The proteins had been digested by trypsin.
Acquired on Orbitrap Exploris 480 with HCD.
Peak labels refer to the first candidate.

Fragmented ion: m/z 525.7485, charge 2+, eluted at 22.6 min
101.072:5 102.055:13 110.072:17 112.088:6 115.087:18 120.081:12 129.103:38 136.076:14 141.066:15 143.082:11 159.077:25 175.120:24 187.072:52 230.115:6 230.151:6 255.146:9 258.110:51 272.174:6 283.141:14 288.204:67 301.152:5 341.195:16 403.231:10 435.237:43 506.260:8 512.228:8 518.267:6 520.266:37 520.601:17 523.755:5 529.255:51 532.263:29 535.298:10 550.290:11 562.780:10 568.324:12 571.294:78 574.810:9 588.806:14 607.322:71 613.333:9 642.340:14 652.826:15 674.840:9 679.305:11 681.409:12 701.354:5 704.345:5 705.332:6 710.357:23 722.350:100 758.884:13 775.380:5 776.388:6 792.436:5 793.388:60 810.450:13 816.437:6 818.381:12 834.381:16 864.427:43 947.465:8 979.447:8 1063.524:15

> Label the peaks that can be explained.
112.088 -> Imm-R-NH3; 115.087 -> int. AA-CO; 120.081 -> Imm-F; 143.082 -> int. AA; 159.077 -> a2; 175.120 -> y1; 187.072 -> b2; 230.115 -> a3; 258.110 -> b3; 288.204 -> y2; 403.231 -> y3; 607.322 -> y5; 704.345 -> y6-H2O; 722.350 -> y6; 775.380 -> y7-H2O; 793.388 -> y7; 864.427 -> y8; 979.447 -> y9

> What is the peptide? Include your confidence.
ADAADGFDIR, 99%
Probably mixed in: TKQGRYEAEIIELNIHGK/4 at m/z 525.54, with 230.151 -> b2; 341.195 -> y3; 568.324 -> y5; 681.409 -> y6; 810.450 -> y7; 1063.524 -> b9